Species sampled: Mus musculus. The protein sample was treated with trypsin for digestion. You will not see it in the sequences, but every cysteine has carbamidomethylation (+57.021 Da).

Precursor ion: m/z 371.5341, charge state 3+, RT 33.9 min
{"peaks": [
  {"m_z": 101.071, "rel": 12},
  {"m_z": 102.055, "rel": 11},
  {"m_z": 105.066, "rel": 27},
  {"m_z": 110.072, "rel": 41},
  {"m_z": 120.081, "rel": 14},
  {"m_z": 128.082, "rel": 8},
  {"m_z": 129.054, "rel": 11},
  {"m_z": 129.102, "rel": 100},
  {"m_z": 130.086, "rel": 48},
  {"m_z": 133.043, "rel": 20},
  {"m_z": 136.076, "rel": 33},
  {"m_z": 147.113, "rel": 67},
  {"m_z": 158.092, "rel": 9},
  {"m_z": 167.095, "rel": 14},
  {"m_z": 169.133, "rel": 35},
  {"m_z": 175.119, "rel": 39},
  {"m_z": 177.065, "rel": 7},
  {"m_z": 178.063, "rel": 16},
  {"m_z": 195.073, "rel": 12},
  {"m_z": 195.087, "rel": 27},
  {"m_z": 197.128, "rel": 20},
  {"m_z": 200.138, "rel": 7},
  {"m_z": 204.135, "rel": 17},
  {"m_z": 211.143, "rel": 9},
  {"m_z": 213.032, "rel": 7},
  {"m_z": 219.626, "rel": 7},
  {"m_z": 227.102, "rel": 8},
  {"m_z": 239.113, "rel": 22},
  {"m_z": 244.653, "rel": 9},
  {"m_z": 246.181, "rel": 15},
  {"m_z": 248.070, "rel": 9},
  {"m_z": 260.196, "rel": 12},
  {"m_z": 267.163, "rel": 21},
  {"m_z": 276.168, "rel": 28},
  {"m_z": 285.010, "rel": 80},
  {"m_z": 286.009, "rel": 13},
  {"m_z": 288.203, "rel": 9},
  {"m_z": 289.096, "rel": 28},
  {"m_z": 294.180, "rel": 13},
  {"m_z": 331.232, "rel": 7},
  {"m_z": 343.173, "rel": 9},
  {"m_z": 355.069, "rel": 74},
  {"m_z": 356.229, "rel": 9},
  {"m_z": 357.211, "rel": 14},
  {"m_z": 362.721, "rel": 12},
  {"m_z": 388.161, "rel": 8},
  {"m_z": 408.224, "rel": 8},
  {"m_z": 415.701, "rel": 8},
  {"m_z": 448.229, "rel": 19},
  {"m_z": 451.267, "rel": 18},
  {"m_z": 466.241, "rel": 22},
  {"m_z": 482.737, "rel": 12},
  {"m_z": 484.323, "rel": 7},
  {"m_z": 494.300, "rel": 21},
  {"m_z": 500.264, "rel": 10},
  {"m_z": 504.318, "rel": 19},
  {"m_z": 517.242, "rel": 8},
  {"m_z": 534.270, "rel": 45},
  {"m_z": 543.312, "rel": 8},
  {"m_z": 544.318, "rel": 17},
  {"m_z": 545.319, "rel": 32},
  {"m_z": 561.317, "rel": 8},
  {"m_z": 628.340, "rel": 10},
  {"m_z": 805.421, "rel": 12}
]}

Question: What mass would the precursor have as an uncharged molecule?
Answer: From (m/z − 1.00728) × 3 we get 1111.580 Da.

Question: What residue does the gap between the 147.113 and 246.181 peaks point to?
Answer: The two peaks differ by 99.068; this matches valine (V), residue mass 99.068.

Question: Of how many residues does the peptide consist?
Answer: A total of 10 residues.

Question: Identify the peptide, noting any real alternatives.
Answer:
* LGHGTICQVK 99%

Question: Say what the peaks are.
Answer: 101.071 [immonium Q], 110.072 [immonium H], 129.102 [y1-H2O], 130.086 [y1-NH3], 133.043 [immonium C(cam)], 147.113 [y1], 246.181 [y2], 356.229 [y3-H2O], 357.211 [y3-NH3], 448.229 [b5-H2O], 466.241 [b5], 517.242 [y4-NH3], 534.270 [y4], 561.317 [b6-H2O], 805.421 [y7]

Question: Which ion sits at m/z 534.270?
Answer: m/z 534.270 is y4: the last 4 residues (CQVK), charge 1+.